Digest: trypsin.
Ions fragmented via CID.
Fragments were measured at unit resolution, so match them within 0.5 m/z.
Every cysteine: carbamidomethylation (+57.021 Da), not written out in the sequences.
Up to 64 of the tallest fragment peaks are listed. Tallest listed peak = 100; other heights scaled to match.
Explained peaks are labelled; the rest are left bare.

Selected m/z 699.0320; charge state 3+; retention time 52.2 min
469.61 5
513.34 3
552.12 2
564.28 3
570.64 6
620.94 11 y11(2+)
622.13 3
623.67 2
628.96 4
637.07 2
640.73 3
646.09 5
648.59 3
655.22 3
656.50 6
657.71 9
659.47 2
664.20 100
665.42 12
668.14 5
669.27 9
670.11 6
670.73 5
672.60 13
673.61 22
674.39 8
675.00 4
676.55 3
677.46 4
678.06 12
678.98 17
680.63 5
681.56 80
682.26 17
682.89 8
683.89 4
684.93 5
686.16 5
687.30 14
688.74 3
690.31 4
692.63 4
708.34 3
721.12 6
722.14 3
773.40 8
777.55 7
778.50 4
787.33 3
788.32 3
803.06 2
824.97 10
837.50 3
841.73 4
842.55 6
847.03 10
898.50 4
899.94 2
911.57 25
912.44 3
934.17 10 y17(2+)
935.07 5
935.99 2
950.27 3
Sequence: DIALEITVTNSPSDPRNPR
P(correct): 0.90
Also possible: none
Chemical formula: C88H147N27O32 | Calculated mass: 2094.0705 Da